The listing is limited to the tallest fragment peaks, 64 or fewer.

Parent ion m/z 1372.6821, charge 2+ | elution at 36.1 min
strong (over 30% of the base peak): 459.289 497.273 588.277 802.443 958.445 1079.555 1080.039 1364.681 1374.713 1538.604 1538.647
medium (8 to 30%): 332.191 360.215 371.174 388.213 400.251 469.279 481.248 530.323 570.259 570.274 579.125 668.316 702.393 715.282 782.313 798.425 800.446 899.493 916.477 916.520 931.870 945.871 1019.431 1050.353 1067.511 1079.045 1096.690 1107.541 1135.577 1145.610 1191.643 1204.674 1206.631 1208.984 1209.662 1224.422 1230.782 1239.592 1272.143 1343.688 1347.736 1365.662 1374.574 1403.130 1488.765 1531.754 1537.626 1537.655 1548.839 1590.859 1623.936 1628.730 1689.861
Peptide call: SNLC[+57.0215]LPIC[+57.0215]PTTLDNTEITGNAVNVK
Reliability: highly likely, 90%
Other possibilities: none
PTMs: carbamidomethylation on C4 and carbamidomethylation on C8 | Formula: C115H194N32O41S2 | Cleavages seen: 10 of 24 | Protein match: Lymphocyte antigen 6G (Ly6g, P35461) | Position in protein: 71-95 | Protein's organism: Mus musculus | Precursor neutral mass: 2743.350 Da | Order not shown by the fragments: S1-N2, L3-C4, P6-I7, T10-N14, T15-I17, T18-N20, V22-K25
Interpreted peaks: int. C[+57.0215]LP at 371.17, y4 at 459.29, y5 at 530.32, b5-H2O at 570.27, b5 at 588.28, b6-NH3 at 668.32, b7 at 798.43, y8 at 802.44, b8 at 958.45, y20²⁺ at 1079.05, y20²⁺ isotope at 1079.56, y21²⁺ at 1135.58, y11 at 1145.61, b11-H2O at 1239.59, y23²⁺ at 1272.14, y16 at 1689.86

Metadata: Sample from Mus musculus. Conditions of this sample: material: spleen macrophages; health: beta-thalassemia; genotype: Hbbth3/+ (heterozygous beta1/beta2 globin deletion). Protease: trypsin. Acquisition was done on timsTOF Pro 2.